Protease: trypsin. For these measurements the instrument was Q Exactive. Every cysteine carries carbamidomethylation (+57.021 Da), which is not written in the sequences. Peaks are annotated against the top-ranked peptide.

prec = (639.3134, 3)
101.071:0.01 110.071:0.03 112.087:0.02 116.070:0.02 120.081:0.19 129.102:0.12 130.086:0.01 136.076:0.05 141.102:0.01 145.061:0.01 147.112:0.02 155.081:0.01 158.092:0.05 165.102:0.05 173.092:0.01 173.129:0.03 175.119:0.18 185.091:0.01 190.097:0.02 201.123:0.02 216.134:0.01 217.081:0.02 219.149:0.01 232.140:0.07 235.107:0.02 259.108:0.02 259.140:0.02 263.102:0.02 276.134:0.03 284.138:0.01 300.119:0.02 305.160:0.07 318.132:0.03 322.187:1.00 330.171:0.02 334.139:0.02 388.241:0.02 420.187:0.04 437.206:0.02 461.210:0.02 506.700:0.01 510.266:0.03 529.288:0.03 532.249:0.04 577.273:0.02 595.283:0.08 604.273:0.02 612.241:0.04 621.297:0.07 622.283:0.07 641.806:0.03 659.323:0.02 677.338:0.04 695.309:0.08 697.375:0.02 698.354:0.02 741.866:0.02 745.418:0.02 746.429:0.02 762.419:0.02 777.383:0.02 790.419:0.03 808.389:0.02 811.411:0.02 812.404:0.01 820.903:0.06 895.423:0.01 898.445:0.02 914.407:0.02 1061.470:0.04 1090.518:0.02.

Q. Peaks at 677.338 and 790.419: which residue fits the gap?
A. Here the gap is 113.081, a match for leucine or isoleucine (L/I) with its residue mass of 113.084.

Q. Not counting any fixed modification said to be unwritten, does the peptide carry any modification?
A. No.

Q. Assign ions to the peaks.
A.
y_1	175.119
y_2	232.140
y_4	461.210
y_5	532.249
y_6	695.309
y_7	808.389
y_8	895.423
b_6	677.338
b_7	790.419
y_1-17	158.092
b_6-18	659.323
b_6-18(2+)	330.171
b_11-18	1090.518
a_7	762.419
Q immonium	101.071
R-17 immonium	112.087
F immonium	120.081
Y immonium	136.076

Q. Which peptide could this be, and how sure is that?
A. RFQSASISGSSIYANDGR
Probability: 0.99

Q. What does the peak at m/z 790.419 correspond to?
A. Ion b_7 is the peak at m/z 790.419: the first 7 residues (RFQSASI), charge 1+.

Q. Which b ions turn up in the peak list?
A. b6 and b7.

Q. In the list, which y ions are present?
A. y1, y2, y4, y5, y6, y7 and y8.